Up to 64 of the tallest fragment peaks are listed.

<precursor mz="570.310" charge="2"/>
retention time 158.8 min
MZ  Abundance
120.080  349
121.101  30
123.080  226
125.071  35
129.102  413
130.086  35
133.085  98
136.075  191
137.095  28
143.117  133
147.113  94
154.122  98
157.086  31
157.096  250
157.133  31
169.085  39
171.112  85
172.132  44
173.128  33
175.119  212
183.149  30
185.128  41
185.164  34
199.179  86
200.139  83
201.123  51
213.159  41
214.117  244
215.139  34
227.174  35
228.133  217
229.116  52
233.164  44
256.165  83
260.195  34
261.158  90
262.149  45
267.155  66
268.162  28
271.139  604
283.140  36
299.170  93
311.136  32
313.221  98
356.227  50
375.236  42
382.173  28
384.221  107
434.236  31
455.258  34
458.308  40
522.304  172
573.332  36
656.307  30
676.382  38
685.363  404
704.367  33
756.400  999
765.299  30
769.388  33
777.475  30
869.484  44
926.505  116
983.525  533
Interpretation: (carb)-LGGIAYFLSR, probability 99%
PTMs: carbamylation on the N-terminus | Formula: C53H82N14O14 | Calculated monoisotopic mass: 1138.6135 Da | Protein: ATP-dependent DNA/RNA helicase DHX36 (DHX36, Q9H2U1) | Residues: 648-657 | Protein's organism: Homo sapiens | Precursor neutral mass: 1138.605 Da
Peak assignments: 120.080: immonium F, 129.102: a1, 136.075: immonium Y, 143.117: internal GI-CO, 157.096: b1, 157.133: internal IA-CO, 171.112: internal GI, 173.128: internal LS-CO, 175.119: y1, 185.128: internal IA, 201.123: internal LS, 214.117: b2, 228.133: internal GGI, 233.164: internal FL-CO, 261.158: internal FL, 262.149: y2, 271.139: b3, 283.140: internal YF-CO, 299.170: internal GGIA, 311.136: internal YF, 356.227: a4, 375.236: y3, 382.173: internal AYF, 384.221: b4, 455.258: b5, 522.304: y4, 685.363: y5, 756.400: y6, 869.484: y7, 926.505: y8, 983.525: y9

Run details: The origin of the sample is Homo sapiens. Recorded for this sample: run type: fraction series; strain: HEK293; material: cells; dose: 1 mg peptide; fraction: 03. Enzyme: trypsin. Precursor fragmentation: HCD.